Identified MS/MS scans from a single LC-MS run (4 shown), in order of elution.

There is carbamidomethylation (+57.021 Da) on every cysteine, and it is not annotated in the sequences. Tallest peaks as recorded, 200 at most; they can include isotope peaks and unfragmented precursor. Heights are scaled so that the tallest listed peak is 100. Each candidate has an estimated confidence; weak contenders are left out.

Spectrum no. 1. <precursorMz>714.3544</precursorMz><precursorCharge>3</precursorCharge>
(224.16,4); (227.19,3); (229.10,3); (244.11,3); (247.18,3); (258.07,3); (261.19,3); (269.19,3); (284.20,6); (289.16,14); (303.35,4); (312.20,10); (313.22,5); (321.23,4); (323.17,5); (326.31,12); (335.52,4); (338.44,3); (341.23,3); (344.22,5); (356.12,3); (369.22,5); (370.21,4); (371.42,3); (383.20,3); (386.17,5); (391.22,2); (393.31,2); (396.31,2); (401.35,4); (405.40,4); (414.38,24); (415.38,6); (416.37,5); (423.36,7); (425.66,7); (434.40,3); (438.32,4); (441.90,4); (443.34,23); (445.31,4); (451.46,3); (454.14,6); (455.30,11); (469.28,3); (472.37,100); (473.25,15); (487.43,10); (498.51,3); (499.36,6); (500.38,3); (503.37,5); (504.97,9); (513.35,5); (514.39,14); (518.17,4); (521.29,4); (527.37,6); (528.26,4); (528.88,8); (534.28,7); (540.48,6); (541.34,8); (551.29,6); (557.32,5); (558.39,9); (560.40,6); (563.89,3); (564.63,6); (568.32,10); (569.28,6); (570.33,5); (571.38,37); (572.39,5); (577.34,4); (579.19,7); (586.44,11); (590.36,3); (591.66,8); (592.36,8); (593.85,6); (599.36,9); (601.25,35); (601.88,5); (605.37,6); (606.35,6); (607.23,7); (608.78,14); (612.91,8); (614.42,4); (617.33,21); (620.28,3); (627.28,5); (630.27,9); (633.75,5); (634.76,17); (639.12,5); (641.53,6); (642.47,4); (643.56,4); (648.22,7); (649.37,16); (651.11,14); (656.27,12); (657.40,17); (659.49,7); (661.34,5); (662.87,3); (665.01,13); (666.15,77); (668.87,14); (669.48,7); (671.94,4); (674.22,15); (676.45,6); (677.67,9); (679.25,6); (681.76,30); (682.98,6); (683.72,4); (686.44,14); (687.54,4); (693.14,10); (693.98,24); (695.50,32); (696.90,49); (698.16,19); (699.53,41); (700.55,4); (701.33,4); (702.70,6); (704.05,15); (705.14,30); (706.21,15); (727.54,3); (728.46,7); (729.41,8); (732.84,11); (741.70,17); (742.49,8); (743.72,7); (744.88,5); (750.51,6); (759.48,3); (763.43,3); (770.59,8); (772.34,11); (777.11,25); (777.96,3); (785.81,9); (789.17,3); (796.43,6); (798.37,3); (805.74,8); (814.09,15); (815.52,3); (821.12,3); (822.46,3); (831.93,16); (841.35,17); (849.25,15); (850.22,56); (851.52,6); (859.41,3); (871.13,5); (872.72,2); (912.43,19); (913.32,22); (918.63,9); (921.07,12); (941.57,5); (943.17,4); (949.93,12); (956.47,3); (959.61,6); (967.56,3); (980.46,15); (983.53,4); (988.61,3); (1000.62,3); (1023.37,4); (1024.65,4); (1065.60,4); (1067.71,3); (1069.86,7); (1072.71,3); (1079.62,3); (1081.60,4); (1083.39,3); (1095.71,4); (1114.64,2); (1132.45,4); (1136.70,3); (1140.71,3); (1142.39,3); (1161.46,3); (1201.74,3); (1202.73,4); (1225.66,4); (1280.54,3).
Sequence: GKGTVAAASSGAAGGGGGGAGAGAPGGGR
Confidence: secure, 99%
PTMs: none | Theoretical neutral mass: 2140.0370 Da | Share of listed intensity explained: 21% | Backbone bonds with an ion: 9 of 28 | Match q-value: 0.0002
Ions assigned:
ion	m/z
y_3	289.16
y_7	571.38
y_9	699.53
y_10	770.59
y_11^2	414.38
y_26^2	949.93
y_28^3	695.50
b_4	344.22
b_16^2	601.25
b_19^2	686.44
b_22^2	785.81
b_4-H2O	326.31
b_7-NH3	568.32
b_22-H2O^2	777.11
y_5 or b_5	443.34
y_6 or b_6	514.39
b_8 or y_19^2	656.27
y_24^2 or b_24^2	850.22
y_9 M+1	700.55

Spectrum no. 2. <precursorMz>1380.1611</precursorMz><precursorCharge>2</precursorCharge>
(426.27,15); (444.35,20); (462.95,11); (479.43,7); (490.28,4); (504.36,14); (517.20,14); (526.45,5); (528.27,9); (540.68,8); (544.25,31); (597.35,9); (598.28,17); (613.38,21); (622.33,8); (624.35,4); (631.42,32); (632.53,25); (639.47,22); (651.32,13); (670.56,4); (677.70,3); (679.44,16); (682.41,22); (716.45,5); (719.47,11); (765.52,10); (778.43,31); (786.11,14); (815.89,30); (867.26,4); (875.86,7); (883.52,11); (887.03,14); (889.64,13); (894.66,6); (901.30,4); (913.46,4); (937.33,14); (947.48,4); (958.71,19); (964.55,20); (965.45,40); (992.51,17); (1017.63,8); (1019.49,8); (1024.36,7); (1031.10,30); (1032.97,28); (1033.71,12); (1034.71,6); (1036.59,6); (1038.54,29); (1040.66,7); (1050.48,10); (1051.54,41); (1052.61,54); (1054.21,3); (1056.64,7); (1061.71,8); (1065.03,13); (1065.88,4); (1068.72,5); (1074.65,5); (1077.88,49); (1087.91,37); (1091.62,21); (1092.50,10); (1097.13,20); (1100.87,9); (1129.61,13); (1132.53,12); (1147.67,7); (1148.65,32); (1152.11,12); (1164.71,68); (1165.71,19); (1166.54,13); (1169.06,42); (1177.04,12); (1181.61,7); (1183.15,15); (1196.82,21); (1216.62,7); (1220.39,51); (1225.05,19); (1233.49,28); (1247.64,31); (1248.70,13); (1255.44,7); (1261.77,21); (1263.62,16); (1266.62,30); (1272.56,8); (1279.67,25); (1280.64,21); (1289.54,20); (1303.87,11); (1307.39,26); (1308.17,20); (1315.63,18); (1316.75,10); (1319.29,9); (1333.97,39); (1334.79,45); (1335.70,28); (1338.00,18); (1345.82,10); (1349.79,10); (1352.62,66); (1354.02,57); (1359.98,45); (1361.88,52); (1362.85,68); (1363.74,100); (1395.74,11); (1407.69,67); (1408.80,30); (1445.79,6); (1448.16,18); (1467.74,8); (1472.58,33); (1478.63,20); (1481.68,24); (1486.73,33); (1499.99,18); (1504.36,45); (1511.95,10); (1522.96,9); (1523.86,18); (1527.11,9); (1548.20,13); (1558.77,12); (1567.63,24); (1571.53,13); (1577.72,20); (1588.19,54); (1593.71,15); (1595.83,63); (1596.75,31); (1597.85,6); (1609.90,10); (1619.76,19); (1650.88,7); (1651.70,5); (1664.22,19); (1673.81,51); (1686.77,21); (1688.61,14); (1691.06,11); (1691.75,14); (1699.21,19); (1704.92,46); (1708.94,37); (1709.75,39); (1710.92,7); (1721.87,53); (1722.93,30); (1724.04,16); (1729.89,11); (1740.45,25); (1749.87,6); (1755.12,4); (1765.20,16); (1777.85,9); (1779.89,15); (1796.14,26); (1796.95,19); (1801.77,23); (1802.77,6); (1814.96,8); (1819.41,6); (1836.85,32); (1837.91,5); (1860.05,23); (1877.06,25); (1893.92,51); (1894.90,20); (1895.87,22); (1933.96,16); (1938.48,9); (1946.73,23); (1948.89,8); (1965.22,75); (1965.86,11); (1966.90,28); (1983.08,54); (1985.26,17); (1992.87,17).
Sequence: FFLCQVAGDAKDKDISWFSPNGEK
Confidence: secure, 99%
PTMs: only the fixed ones | Theoretical neutral mass: 2758.3061 Da | Share of listed intensity explained: 24% | Backbone bonds with an ion: 12 of 23 | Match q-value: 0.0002
Ions assigned:
ion	m/z
y_5	544.25
y_6	631.42
y_7	778.43
y_8	964.55
y_9	1051.54
y_10	1164.71
y_11	1279.67
y_12	1407.69
y_14	1650.88
y_15	1721.87
y_16	1836.85
y_17	1893.92
b_9	1038.54
b_12	1352.62
b_14	1595.83
b_15	1708.94
y_6-H2O	613.38
y_10-NH3	1147.67
b_10-H2O	1091.62
b_14-H2O	1577.72
b_16-H2O	1777.85
y_10 M+1	1165.71
y_11 M+1	1280.64
y_12 M+1	1408.80
b_14 M+1	1596.75
y_14 M+1	1651.70
b_15 M+1	1709.75
y_15 M+1	1722.93
y_16 M+1	1837.91
y_17 M+1	1894.90

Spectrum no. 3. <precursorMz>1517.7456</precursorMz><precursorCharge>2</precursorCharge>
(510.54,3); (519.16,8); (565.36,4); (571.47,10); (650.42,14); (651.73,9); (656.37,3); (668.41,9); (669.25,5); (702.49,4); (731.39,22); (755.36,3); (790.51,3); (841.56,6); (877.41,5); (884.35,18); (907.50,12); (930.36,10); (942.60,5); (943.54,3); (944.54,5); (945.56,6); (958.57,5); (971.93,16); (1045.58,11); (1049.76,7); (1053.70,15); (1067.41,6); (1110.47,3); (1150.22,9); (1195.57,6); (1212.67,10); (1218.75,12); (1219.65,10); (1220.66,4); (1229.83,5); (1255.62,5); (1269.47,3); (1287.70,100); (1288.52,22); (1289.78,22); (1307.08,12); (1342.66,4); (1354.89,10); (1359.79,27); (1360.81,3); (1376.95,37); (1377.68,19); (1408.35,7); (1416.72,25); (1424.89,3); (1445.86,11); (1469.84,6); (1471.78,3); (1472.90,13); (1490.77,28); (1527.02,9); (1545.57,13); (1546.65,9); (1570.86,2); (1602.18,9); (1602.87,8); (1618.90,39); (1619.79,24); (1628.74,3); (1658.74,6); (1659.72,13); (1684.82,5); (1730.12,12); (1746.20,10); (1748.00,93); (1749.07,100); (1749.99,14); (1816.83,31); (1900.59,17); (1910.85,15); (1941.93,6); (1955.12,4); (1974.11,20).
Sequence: FLKPLIETEFSALEEPGGESEPTESLQG
Confidence: probable, 90%
PTMs: none | Theoretical neutral mass: 3033.4706 Da | Share of listed intensity explained: 58% | Backbone bonds with an ion: 8 of 27 | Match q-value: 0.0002
Ions assigned:
ion	m/z
y_7	731.39
y_13	1287.70
y_14	1416.72
y_15	1545.57
y_16	1658.74
y_18	1816.83
b_7	841.56
b_8	942.60
b_10	1218.75
b_12	1376.95
b_14	1618.90
b_15	1748.00
y_9-NH3	930.36
b_9-H2O	1053.70
b_12-NH3	1359.79
b_13-H2O	1471.78
b_13-NH3	1472.90
a_5	571.47
b_8 M+1	943.54
b_10 M+1	1219.65
y_13 M+1	1288.52
b_12-NH3 M+1	1360.81
y_15 M+1	1546.65
b_14 M+1	1619.79
b_15 M+1	1749.07

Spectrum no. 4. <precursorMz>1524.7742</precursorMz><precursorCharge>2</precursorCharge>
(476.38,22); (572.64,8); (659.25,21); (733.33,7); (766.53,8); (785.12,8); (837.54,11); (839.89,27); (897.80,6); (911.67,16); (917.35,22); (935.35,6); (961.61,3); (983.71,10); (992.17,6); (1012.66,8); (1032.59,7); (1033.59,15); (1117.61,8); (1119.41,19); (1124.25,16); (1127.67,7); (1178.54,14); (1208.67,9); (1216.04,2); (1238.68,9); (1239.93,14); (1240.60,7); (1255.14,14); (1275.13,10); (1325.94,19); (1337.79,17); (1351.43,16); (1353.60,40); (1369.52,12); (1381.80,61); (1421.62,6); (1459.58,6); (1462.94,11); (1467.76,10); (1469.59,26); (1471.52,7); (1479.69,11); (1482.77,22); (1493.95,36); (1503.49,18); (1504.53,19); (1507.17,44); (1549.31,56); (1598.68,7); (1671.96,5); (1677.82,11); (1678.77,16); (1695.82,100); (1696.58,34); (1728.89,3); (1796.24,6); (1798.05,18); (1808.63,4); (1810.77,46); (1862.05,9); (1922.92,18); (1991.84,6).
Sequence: VLELDNVKSEIIPMFSNLASDEQDSVR
Confidence: probable, 90%
PTMs: none | Theoretical neutral mass: 3047.5121 Da | Share of listed intensity explained: 32% | Backbone bonds with an ion: 11 of 26 | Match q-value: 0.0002
Ions assigned:
ion	m/z
y_4	476.38
y_6	733.33
y_8	935.35
y_10	1119.41
y_13	1467.76
y_14	1598.68
y_15	1695.82
y_17^2	961.61
b_8	911.67
b_10	1127.67
b_11	1240.60
b_12	1353.60
b_15	1728.89
y_8-H2O	917.35
y_15-H2O	1677.82
y_15-NH3	1678.77
b_7-NH3	766.53
b_16-H2O	1798.05
a_12	1325.94

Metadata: The sample under study is from Rattus norvegicus. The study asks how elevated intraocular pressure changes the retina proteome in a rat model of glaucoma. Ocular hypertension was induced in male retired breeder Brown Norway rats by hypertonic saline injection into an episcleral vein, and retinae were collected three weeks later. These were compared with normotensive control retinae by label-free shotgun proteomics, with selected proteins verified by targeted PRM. Sample conditions: strain: Brown Norway; material: retina. Protease for the digest: trypsin. Measured on LTQ Orbitrap Velos. Fragment tolerance: 0.5 m/z.